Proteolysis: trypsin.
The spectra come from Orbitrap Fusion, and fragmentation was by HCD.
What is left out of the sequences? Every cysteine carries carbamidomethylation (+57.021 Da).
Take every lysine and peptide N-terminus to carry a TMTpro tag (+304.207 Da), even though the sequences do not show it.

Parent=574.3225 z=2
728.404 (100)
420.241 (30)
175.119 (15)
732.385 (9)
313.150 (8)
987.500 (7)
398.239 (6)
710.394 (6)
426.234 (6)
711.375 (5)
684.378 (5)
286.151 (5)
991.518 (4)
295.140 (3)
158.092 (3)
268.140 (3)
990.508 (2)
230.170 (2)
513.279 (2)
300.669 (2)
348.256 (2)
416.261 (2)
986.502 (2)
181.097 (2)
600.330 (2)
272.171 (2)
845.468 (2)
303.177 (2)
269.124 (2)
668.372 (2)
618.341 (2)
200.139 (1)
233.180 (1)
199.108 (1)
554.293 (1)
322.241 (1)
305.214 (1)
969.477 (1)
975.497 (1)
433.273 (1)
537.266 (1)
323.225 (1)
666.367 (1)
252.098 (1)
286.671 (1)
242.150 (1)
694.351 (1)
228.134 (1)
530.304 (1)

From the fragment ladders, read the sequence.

Since the precursor at m/z 574.3225 has charge 2+, its neutral mass is 1146.630 Da.

With water plus a proton (19.018) as the starting point, the y ladder from the C-terminus reads:
y1 175.119: +156.101 = R
y2 303.177: +128.058 = Q
y3 416.261: +113.084 = L/I
y4 530.304: +114.043 = N
y6 728.404: +198.100 = perhaps P + T (order unknown)
Difference between MH+ and the last y ion: 419.23 = D with the terminal +304.21

From the N-terminus, the b series, with one proton (1.007) as its origin:
b1 420.241: +419.234 = D with the terminal +304.21
b3 618.341: +198.100 = perhaps P + T (order unknown)
b4 732.385: +114.044 = N
b5 845.468: +113.083 = L/I
Remaining mass between the last b ion and MH+ - H2O: 284.16 = perhaps Q + R (order unknown)

That gives D(198.100 Da)NLQR; these steps do not settle the rest. L = Leu or Ile.

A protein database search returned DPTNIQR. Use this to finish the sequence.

PT weighs 198.100, for the gap of 198.100.
The peptide's calculated mass is 1146.632 Da.

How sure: 0.99
Ion assignments: 158.09 y1-NH3, 175.12 y1, 181.10 int PT-H2O, 199.11 int PT, 200.14 int NI-CO, 228.13 int NI, 242.15 int IQ, 286.15 y2-NH3, 295.14 int PTN-H2O, 303.18 y2, 305.21 tag ion, 313.15 int PTN, 416.26 y3, 420.24 b1, 426.23 int PTNI, 513.28 y4-NH3, 530.30 y4, 554.29 int PTNIQ, 600.33 b3-H2O, 618.34 b3, 710.39 y6-H2O, 711.38 y6-NH3, 728.40 y6, 732.39 b4, 845.47 b5